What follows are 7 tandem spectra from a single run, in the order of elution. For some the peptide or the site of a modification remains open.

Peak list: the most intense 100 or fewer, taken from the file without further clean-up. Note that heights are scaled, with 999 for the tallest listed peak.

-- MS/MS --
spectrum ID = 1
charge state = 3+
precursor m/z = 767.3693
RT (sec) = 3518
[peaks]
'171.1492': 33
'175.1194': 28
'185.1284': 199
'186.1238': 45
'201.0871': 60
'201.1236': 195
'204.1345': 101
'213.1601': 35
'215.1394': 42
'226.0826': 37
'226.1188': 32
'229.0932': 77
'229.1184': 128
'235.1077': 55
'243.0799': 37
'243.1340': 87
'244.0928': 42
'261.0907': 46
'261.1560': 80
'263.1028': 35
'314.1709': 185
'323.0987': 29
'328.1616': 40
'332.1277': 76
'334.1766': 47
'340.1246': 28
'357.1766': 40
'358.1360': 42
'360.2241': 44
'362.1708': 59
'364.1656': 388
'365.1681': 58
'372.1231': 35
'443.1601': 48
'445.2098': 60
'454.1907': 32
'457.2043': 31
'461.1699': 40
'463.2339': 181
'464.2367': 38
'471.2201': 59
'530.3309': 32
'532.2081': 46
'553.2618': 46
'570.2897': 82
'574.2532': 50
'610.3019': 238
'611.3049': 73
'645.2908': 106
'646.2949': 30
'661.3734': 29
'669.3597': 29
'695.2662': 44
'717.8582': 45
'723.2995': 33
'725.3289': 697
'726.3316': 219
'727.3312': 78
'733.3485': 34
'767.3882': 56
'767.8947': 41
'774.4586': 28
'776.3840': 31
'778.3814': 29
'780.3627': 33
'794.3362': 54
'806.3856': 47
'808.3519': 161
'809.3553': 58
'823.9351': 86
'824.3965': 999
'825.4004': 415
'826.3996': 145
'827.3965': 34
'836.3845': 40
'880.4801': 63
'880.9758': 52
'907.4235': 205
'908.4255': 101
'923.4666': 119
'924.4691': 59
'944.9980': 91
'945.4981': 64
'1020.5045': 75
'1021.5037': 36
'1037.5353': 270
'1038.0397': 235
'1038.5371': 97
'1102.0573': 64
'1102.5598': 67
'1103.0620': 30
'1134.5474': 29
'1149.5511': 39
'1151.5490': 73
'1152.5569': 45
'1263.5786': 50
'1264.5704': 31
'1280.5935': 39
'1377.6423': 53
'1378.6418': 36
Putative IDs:
1. LAEMEAYVLENNVVN(deam)FVC(cam)GK, very high
Identified fragments: {"185.1284": "b2", "186.1238": "y2-H2O", "201.0871": "int(AE)", "204.1345": "y2", "213.1601": "int(VL)", "215.1394": "int(LE-CO)", "226.0826": "int(EN-H2O)", "229.0932": "int(NN)", "235.1077": "int(AY)", "243.0799": "int(EM-H2O)", "243.1340": "int(LE)", "244.0928": "int(EN)", "261.0907": "int(EM)", "263.1028": "int(N(deam)F)", "314.1709": "b3", "328.1616": "int(NNV)", "332.1277": "int(AEM)", "334.1766": "int(AYV)", "340.1246": "int(ENN-H2O)", "357.1766": "int(LEN)", "358.1360": "int(ENN)", "362.1708": "int(VN(deam)F)", "364.1656": "y3", "365.1681": "y3 M+1", "445.2098": "b4", "457.2043": "int(ENNV)", "461.1699": "int(AEME)", "463.2339": "y4", "464.2367": "y4 M+1", "471.2201": "int(LENN)", "574.2532": "b5", "610.3019": "y5", "611.3049": "y5 M+1", "645.2908": "b6", "646.2949": "b6 M+1", "725.3289": "y6", "726.3316": "y6 M+1", "727.3312": "y6 M+2", "780.3627": "a7", "808.3519": "b7", "809.3553": "b7 M+1", "824.3965": "y7", "825.4004": "y7 M+1", "826.3996": "y7 M+2", "827.3965": "y7 M+3", "907.4235": "b8", "908.4255": "b8 M+1", "923.4666": "y8", "924.4691": "y8 M+1", "1020.5045": "b9", "1021.5037": "b9 M+1", "1149.5511": "b10", "1151.5490": "y10", "1152.5569": "y10 M+1", "1280.5935": "y11", "1377.6423": "b12", "1378.6418": "b12 M+1"}

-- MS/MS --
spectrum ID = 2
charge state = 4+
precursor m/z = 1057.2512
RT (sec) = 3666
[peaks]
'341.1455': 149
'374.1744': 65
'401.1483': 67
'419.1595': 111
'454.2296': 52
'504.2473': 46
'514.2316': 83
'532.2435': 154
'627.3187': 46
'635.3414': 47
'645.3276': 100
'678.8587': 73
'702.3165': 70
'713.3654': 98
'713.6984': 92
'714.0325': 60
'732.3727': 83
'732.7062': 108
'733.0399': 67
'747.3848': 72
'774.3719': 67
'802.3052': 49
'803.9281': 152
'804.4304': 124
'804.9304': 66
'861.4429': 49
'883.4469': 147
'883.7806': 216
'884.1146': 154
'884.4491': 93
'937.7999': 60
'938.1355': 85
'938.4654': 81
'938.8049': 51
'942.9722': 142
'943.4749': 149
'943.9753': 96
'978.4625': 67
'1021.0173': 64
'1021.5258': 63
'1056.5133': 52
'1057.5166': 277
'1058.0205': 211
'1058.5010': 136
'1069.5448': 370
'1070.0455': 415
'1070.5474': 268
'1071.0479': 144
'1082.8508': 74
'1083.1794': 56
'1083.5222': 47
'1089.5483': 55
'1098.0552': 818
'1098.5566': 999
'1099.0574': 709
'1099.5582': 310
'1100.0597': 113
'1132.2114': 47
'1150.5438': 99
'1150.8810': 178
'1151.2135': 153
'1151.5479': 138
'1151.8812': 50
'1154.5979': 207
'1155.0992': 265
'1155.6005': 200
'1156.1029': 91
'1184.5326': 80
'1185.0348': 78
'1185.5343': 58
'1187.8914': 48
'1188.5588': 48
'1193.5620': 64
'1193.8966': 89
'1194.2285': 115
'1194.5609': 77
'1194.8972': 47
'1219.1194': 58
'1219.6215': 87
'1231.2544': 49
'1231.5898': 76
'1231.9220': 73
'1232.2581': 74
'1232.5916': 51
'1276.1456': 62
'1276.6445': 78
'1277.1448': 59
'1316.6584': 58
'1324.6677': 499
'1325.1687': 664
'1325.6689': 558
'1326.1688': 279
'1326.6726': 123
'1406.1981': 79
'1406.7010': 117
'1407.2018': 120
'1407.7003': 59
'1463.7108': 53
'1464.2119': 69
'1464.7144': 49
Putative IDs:
1. SAMELLEGFGDFDYPNEIGPGVYDIHSPRVPSVQAMER with an M+3 precursor, very high
Identified fragments: {"341.1455": "int(PNE)", "374.1744": "int(MEL)", "401.1483": "b4-H2O", "419.1595": "b4", "454.2296": "int(PNEI)", "504.2473": "a5", "514.2316": "b5-H2O", "532.2435": "b5", "627.3187": "b6-H2O", "635.3414": "y11²⁺", "645.3276": "b6", "678.8587": "y12²⁺", "713.3654": "y19³⁺", "713.6984": "y19³⁺ M+1", "714.0325": "y19³⁺ M+2", "732.3727": "y20³⁺", "732.7062": "y20³⁺ M+1", "733.0399": "y20³⁺ M+2", "747.3848": "y13²⁺", "774.3719": "b7", "803.9281": "y14²⁺", "804.4304": "y14²⁺ M+1", "804.9304": "y14²⁺ M+2", "861.4429": "y15²⁺", "883.4469": "y24³⁺", "883.7806": "y24³⁺ M+1", "884.1146": "y24³⁺ M+2", "884.4491": "y24³⁺ M+3", "937.7999": "y25³⁺", "938.1355": "y25³⁺ M+1", "938.4654": "y25³⁺ M+2", "938.8049": "y25³⁺ M+3", "942.9722": "y16²⁺", "943.4749": "y16²⁺ M+1", "943.9753": "y16²⁺ M+2", "978.4625": "b9", "1021.0173": "y18²⁺", "1021.5258": "y18²⁺ M+1", "1069.5448": "y19²⁺", "1070.0455": "y19²⁺ M+1", "1070.5474": "y19²⁺ M+2", "1071.0479": "y19²⁺ M+3", "1089.5483": "y20-NH3²⁺", "1098.0552": "y20²⁺", "1098.5566": "y20²⁺ M+1", "1099.0574": "y20²⁺ M+2", "1099.5582": "y20²⁺ M+3", "1150.5438": "y31³⁺", "1150.8810": "y31³⁺ M+1", "1151.2135": "y31³⁺ M+2", "1151.5479": "y31³⁺ M+3", "1154.5979": "y21²⁺", "1155.0992": "y21²⁺ M+1", "1155.6005": "y21²⁺ M+2", "1156.1029": "y21²⁺ M+3", "1193.5620": "y32³⁺", "1193.8966": "y32³⁺ M+1", "1194.2285": "y32³⁺ M+2", "1194.5609": "y32³⁺ M+3", "1219.1194": "y22²⁺", "1219.6215": "y22²⁺ M+1", "1231.2544": "y33³⁺", "1231.5898": "y33³⁺ M+1", "1231.9220": "y33³⁺ M+2", "1232.2581": "y33³⁺ M+3", "1276.1456": "y23²⁺", "1276.6445": "y23²⁺ M+1", "1277.1448": "y23²⁺ M+2", "1324.6677": "y24²⁺", "1325.1687": "y24²⁺ M+1", "1325.6689": "y24²⁺ M+2", "1326.1688": "y24²⁺ M+3", "1406.1981": "y25²⁺", "1406.7010": "y25²⁺ M+1", "1407.2018": "y25²⁺ M+2", "1407.7003": "y25²⁺ M+3", "1463.7108": "y26²⁺", "1464.2119": "y26²⁺ M+1", "1464.7144": "y26²⁺ M+2"}

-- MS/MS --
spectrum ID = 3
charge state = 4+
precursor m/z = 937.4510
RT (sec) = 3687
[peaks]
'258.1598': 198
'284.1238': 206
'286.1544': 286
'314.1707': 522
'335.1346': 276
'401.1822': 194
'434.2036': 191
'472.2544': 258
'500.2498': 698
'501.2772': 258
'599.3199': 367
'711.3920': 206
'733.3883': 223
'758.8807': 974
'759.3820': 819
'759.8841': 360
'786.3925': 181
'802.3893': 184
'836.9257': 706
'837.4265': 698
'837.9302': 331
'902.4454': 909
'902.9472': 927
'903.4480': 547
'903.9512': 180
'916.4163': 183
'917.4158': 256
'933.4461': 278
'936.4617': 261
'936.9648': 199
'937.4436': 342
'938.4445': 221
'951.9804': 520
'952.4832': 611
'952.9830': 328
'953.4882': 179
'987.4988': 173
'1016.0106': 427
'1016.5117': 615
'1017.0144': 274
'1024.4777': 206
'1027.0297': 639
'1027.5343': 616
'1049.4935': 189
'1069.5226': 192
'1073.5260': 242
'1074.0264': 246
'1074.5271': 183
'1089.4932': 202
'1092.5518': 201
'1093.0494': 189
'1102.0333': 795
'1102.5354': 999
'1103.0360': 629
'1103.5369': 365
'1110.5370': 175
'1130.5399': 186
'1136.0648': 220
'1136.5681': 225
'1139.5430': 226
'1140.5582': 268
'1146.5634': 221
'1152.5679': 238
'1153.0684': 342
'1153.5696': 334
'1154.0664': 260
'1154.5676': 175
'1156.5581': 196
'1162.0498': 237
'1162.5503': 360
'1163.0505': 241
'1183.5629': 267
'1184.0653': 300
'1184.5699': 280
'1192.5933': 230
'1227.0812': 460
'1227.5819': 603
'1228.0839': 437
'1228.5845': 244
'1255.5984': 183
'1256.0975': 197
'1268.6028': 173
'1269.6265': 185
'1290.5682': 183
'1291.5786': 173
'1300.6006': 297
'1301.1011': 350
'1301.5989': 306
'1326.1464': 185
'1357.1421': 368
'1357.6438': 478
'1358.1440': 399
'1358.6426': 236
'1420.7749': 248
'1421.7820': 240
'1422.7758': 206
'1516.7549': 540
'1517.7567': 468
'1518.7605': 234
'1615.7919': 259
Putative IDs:
1. VDVWVGNYVLM(ox)SYGDGAVMGVPAHDERDFAFALK with an M+2 precursor, very high
Identified fragments: {"258.1598": "int(VW-CO)", "286.1544": "int(VW)", "314.1707": "b3", "335.1346": "int(GNY)", "401.1822": "int(DVW)", "434.2036": "int(VGNY)", "472.2544": "a4", "500.2498": "b4", "599.3199": "b5", "758.8807": "y13²⁺", "759.3820": "y13²⁺ M+1", "759.8841": "y13²⁺ M+2", "836.9257": "y15²⁺", "837.4265": "y15²⁺ M+1", "837.9302": "y15²⁺ M+2", "902.4454": "y16²⁺", "902.9472": "y16²⁺ M+1", "903.4480": "y16²⁺ M+2", "903.9512": "y16²⁺ M+3", "916.4163": "b8-NH3", "917.4158": "b8-NH3 M+1", "933.4461": "b8", "951.9804": "y17²⁺", "952.4832": "y17²⁺ M+1", "952.9830": "y17²⁺ M+2", "953.4882": "y17²⁺ M+3", "987.4988": "y18²⁺", "1016.0106": "y19²⁺", "1016.5117": "y19²⁺ M+1", "1017.0144": "y19²⁺ M+2", "1073.5260": "y20²⁺", "1074.0264": "y20²⁺ M+1", "1074.5271": "y20²⁺ M+2", "1102.0333": "y21²⁺", "1102.5354": "y21²⁺ M+1", "1103.0360": "y21²⁺ M+2", "1103.5369": "y21²⁺ M+3", "1183.5629": "y22²⁺", "1184.0653": "y22²⁺ M+1", "1184.5699": "y22²⁺ M+2", "1227.0812": "y23²⁺", "1227.5819": "y23²⁺ M+1", "1228.0839": "y23²⁺ M+2", "1228.5845": "y23²⁺ M+3", "1268.6028": "y24-CH4SO²⁺", "1300.6006": "y24²⁺", "1301.1011": "y24²⁺ M+1", "1301.5989": "y24²⁺ M+2", "1357.1421": "y25²⁺", "1357.6438": "y25²⁺ M+1", "1358.1440": "y25²⁺ M+2", "1358.6426": "y25²⁺ M+3", "1516.7549": "y13", "1517.7567": "y13 M+1", "1518.7605": "y13 M+2"}

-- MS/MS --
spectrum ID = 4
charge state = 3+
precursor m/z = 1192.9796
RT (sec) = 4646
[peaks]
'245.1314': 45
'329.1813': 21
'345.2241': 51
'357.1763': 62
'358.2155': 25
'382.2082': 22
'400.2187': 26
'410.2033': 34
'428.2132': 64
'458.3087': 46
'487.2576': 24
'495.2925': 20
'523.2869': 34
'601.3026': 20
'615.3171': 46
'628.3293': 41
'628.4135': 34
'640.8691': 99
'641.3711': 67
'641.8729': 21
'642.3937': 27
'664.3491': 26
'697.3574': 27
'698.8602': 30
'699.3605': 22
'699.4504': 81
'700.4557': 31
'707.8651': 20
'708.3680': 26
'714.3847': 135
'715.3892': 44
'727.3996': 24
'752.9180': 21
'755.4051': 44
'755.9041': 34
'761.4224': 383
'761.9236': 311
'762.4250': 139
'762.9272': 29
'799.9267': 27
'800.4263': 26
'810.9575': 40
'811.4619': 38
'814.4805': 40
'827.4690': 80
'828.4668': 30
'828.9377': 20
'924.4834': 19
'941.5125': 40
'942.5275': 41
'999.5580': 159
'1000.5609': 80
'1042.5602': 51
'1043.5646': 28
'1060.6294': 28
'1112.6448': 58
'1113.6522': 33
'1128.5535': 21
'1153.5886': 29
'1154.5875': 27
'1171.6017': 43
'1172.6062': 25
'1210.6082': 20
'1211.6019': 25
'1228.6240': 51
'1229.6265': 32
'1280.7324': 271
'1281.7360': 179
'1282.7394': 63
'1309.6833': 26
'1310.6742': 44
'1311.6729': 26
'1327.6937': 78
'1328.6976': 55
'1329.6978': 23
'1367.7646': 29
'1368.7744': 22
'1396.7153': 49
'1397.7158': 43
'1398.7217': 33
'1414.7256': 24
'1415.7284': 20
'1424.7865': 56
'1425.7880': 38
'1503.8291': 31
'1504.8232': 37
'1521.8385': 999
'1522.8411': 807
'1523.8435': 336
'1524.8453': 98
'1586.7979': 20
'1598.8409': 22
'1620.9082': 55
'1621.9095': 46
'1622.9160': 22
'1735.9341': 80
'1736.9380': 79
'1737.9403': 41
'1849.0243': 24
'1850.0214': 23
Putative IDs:
1. MLIEQVLNTEGVSLAGALDVPGSPALGQDAGLLLGR with an M+2 precursor, very high
Identified fragments: {"245.1314": "b2", "329.1813": "int(LNT)", "345.2241": "y3", "357.1763": "int(EQV)", "358.2155": "b3", "410.2033": "int(PGSPA)", "458.3087": "y4", "487.2576": "b4", "523.2869": "int(PGSPAL)", "615.3171": "b5", "628.4135": "y6", "640.8691": "y13²⁺", "641.3711": "y13²⁺ M+1", "641.8729": "y13²⁺ M+2", "697.3574": "b6-NH3", "699.4504": "y7", "700.4557": "y7 M+1", "714.3847": "b6", "715.3892": "b6 M+1", "761.4224": "y16²⁺", "761.9236": "y16²⁺ M+1", "762.4250": "y16²⁺ M+2", "762.9272": "y16²⁺ M+3", "810.9575": "y17²⁺", "811.4619": "y17²⁺ M+1", "814.4805": "y8", "827.4690": "b7", "828.4668": "b7 M+1", "924.4834": "b8-NH3", "941.5125": "b8", "999.5580": "y10", "1000.5609": "y10 M+1", "1042.5602": "b9", "1043.5646": "b9 M+1", "1112.6448": "y11", "1113.6522": "y11 M+1", "1153.5886": "b10-H2O", "1154.5875": "b10-H2O M+1", "1171.6017": "b10", "1172.6062": "b10 M+1", "1210.6082": "b11-H2O", "1211.6019": "b11-NH3", "1228.6240": "b11", "1229.6265": "b11 M+1", "1280.7324": "y13", "1281.7360": "y13 M+1", "1282.7394": "y13 M+2", "1309.6833": "b12-H2O", "1310.6742": "b12-NH3", "1311.6729": "b12-NH3 M+1", "1327.6937": "b12", "1328.6976": "b12 M+1", "1329.6978": "b12 M+2", "1367.7646": "y14", "1368.7744": "y14 M+1", "1396.7153": "b13-H2O", "1397.7158": "b13-H2O M+1", "1398.7217": "b13-H2O M+2", "1414.7256": "b13", "1415.7284": "b13 M+1", "1424.7865": "y15", "1425.7880": "y15 M+1", "1503.8291": "y16-H2O", "1504.8232": "y16-NH3", "1521.8385": "y16", "1522.8411": "y16 M+1", "1523.8435": "y16 M+2", "1524.8453": "y16 M+3", "1598.8409": "b15", "1620.9082": "y17", "1621.9095": "y17 M+1", "1622.9160": "y17 M+2", "1735.9341": "y18", "1736.9380": "y18 M+1", "1737.9403": "y18 M+2", "1849.0243": "y19", "1850.0214": "y19 M+1"}

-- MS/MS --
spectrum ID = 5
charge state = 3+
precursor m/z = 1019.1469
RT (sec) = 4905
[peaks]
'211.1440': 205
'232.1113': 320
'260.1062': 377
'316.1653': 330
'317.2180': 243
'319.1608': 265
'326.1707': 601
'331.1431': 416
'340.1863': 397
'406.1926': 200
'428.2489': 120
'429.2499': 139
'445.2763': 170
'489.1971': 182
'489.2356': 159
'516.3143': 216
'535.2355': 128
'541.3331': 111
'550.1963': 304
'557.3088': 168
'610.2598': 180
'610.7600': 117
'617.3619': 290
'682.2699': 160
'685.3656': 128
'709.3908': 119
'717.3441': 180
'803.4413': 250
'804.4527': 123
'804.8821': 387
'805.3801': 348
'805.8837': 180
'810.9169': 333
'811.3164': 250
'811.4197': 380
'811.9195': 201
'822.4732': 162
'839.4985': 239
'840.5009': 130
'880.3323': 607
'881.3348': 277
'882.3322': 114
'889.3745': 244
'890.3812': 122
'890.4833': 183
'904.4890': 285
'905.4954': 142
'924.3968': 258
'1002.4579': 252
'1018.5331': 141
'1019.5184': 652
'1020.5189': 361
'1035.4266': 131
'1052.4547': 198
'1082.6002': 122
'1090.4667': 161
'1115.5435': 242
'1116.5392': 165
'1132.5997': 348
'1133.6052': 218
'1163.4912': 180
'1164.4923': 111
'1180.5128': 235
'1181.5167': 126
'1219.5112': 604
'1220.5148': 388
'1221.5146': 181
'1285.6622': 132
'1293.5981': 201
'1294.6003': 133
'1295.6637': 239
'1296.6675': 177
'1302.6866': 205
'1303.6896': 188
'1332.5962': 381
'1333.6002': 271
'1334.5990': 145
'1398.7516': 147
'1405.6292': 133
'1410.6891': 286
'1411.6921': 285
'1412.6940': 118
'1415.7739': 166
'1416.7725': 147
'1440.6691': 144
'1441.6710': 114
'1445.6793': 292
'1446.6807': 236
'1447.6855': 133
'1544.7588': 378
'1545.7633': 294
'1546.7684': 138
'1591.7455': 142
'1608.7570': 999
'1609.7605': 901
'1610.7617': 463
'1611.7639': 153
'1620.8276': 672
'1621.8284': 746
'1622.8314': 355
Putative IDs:
1. C(cam)VAPYC(cam)EPLELLPAFLQQLEM(ox)ESN(deam)GK with an M+2 precursor, moderate
Identified fragments: {"232.1113": "a2", "260.1062": "b2", "316.1653": "int(PAF)", "319.1608": "y3", "331.1431": "b3", "340.1863": "int(EPL)", "406.1926": "y4", "429.2499": "int(LPAF)", "535.2355": "y5", "550.1963": "int(PYC(cam)E)", "557.3088": "int(PAFLQ)", "682.2699": "y6", "685.3656": "int(PAFLQQ)", "804.8821": "y14²⁺", "805.3801": "y14²⁺ M+1", "805.8837": "y14²⁺ M+2", "811.3164": "y7", "880.3323": "b7", "881.3348": "b7 M+1", "882.3322": "b7 M+2", "924.3968": "y8", "1035.4266": "y9-NH3", "1052.4547": "y9", "1090.4667": "b9", "1163.4912": "y10-NH3", "1164.4923": "y10-NH3 M+1", "1180.5128": "y10", "1181.5167": "y10 M+1", "1219.5112": "b10", "1220.5148": "b10 M+1", "1221.5146": "b10 M+2", "1293.5981": "y11", "1294.6003": "y11 M+1", "1332.5962": "b11", "1333.6002": "b11 M+1", "1334.5990": "b11 M+2", "1440.6691": "y12", "1441.6710": "y12 M+1", "1445.6793": "b12", "1446.6807": "b12 M+1", "1447.6855": "b12 M+2", "1544.7588": "y14-CH4SO", "1545.7633": "y14-CH4SO M+1", "1546.7684": "y14-CH4SO M+2", "1608.7570": "y14", "1609.7605": "y14 M+1", "1610.7617": "y14 M+2", "1611.7639": "y14 M+3"}

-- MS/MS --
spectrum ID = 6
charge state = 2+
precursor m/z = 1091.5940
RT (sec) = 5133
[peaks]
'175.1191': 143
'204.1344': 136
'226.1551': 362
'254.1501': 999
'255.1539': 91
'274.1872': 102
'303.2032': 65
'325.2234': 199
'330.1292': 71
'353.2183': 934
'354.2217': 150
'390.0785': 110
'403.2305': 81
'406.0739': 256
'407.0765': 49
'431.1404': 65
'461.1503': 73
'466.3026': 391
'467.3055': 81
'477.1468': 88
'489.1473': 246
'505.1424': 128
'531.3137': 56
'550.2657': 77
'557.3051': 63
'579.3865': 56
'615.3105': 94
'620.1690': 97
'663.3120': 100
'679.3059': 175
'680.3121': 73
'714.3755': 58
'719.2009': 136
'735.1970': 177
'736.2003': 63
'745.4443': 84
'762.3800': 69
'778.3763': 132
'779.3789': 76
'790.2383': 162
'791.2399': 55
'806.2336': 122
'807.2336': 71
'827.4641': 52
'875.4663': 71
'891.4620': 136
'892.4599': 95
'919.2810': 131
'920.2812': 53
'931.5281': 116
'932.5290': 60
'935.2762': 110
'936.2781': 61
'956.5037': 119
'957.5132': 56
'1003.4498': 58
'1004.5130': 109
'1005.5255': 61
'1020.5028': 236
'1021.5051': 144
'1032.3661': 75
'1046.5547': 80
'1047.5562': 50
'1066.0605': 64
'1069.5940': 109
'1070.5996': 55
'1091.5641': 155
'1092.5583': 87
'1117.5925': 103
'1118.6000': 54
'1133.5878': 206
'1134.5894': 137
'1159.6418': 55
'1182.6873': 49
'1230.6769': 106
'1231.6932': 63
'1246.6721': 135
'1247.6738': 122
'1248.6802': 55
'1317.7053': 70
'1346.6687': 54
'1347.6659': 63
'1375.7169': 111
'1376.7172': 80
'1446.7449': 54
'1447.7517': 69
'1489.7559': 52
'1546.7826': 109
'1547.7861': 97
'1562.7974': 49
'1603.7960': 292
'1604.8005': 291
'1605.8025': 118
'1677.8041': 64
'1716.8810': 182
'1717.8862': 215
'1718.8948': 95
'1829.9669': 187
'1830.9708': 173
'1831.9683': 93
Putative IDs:
1. (+26)-NLVIIGGGDSALDWTLDLVGK, high
Identified fragments: {"204.1344": "y2", "226.1551": "a2", "254.1501": "b2", "255.1539": "b2 M+1", "303.2032": "y3", "325.2234": "a3", "353.2183": "b3", "354.2217": "b3 M+1", "466.3026": "b4", "467.3055": "b4 M+1", "531.3137": "y5", "579.3865": "b5", "745.4443": "y7", "931.5281": "y8", "932.5290": "y8 M+1", "956.5037": "y19-NH3²⁺", "1046.5547": "y9", "1047.5562": "y9 M+1", "1159.6418": "y10", "1230.6769": "y11", "1317.7053": "y12", "1489.7559": "y14", "1546.7826": "y15", "1547.7861": "y15 M+1", "1603.7960": "y16", "1604.8005": "y16 M+1", "1605.8025": "y16 M+2", "1716.8810": "y17", "1717.8862": "y17 M+1", "1718.8948": "y17 M+2", "1829.9669": "y18", "1830.9708": "y18 M+1", "1831.9683": "y18 M+2"}

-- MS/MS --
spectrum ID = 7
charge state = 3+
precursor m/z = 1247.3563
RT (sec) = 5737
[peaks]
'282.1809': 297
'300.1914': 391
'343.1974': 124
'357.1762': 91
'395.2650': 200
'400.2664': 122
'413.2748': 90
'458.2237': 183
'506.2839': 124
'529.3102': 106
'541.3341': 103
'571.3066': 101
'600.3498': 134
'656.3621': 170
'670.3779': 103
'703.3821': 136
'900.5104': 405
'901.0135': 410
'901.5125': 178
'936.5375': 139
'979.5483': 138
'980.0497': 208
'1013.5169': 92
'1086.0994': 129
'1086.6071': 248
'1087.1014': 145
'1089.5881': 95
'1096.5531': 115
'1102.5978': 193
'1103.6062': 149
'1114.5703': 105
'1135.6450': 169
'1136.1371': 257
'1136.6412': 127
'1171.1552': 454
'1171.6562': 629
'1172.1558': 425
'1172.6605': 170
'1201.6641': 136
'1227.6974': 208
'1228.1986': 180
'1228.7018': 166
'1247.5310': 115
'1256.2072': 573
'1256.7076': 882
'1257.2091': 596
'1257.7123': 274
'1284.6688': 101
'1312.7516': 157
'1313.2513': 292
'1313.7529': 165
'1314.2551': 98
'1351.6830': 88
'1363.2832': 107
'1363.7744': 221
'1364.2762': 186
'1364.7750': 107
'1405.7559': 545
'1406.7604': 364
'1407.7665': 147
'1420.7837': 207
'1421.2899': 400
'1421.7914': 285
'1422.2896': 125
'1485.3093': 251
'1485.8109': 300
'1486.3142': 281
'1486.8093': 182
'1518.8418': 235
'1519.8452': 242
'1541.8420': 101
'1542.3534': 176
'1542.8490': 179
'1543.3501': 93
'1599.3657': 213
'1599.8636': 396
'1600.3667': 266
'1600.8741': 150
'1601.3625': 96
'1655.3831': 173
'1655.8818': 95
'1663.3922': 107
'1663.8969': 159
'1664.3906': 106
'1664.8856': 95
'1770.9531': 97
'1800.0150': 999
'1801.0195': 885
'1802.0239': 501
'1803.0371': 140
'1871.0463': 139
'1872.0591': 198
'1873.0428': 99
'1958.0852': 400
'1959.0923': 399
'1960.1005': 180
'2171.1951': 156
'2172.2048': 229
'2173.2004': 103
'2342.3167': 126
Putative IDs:
1. VVTLQDLEDTLGIAVNVSAPALLGFVNQFLAERPK with an M+2 precursor, very high
Identified fragments: {"282.1809": "b3-H2O", "300.1914": "b3", "343.1974": "int(TLQ)", "357.1762": "int(LQD)", "395.2650": "b4-H2O", "400.2664": "y3", "413.2748": "b4", "458.2237": "int(TLQD)", "529.3102": "y4", "541.3341": "b5", "600.3498": "y5", "656.3621": "b6", "703.3821": "y12²⁺", "900.5104": "y16²⁺", "901.0135": "y16²⁺ M+1", "901.5125": "y16²⁺ M+2", "979.5483": "y18²⁺", "980.0497": "y18²⁺ M+1", "1013.5169": "b9", "1086.0994": "y20²⁺", "1086.6071": "y20²⁺ M+1", "1087.1014": "y20²⁺ M+2", "1096.5531": "b10-H2O", "1102.5978": "y9", "1103.6062": "y9 M+1", "1114.5703": "b10", "1135.6450": "y21²⁺", "1136.1371": "y21²⁺ M+1", "1136.6412": "y21²⁺ M+2", "1171.1552": "y22²⁺", "1171.6562": "y22²⁺ M+1", "1172.1558": "y22²⁺ M+2", "1172.6605": "y22²⁺ M+3", "1201.6641": "y10", "1227.6974": "y23²⁺", "1228.1986": "y23²⁺ M+1", "1228.7018": "y23²⁺ M+2", "1256.2072": "y24²⁺", "1256.7076": "y24²⁺ M+1", "1257.2091": "y24²⁺ M+2", "1257.7123": "y24²⁺ M+3", "1284.6688": "b12", "1312.7516": "y25²⁺", "1313.2513": "y25²⁺ M+1", "1313.7529": "y25²⁺ M+2", "1314.2551": "y25²⁺ M+3", "1363.2832": "y26²⁺", "1363.7744": "y26²⁺ M+1", "1364.2762": "y26²⁺ M+2", "1364.7750": "y26²⁺ M+3", "1405.7559": "y12", "1406.7604": "y12 M+1", "1407.7665": "y12 M+2", "1420.7837": "y27²⁺", "1421.2899": "y27²⁺ M+1", "1421.7914": "y27²⁺ M+2", "1422.2896": "y27²⁺ M+3", "1485.3093": "y28²⁺", "1485.8109": "y28²⁺ M+1", "1486.3142": "y28²⁺ M+2", "1486.8093": "y28²⁺ M+3", "1518.8418": "y13", "1519.8452": "y13 M+1", "1541.8420": "y29²⁺", "1542.3534": "y29²⁺ M+1", "1542.8490": "y29²⁺ M+2", "1543.3501": "y29²⁺ M+3", "1599.3657": "y30²⁺", "1599.8636": "y30²⁺ M+1", "1600.3667": "y30²⁺ M+2", "1600.8741": "y30²⁺ M+3", "1663.3922": "y31²⁺", "1663.8969": "y31²⁺ M+1", "1664.3906": "y31²⁺ M+2", "1664.8856": "y31²⁺ M+3", "1800.0150": "y16", "1801.0195": "y16 M+1", "1802.0239": "y16 M+2", "1803.0371": "y16 M+3", "1871.0463": "y17", "1872.0591": "y17 M+1", "1958.0852": "y18", "1959.0923": "y18 M+1", "1960.1005": "y18 M+2", "2171.1951": "y20", "2172.2048": "y20 M+1", "2173.2004": "y20 M+2"}

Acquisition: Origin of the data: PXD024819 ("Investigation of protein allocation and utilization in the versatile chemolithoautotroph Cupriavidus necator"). The material is from Cupriavidus necator H16. Sample conditions: strain: H16 (DSM 428); genome: GCA_000009285.2; material: whole cells; setting: chemostat steady state; medium: minimal medium, ammonium limitation (fructose carbon source); dilution rate: 0.20 per hour. Digestion: trypsin. Tandem mass spectra were obtained on Q Exactive HF by means of HCD fragmentation.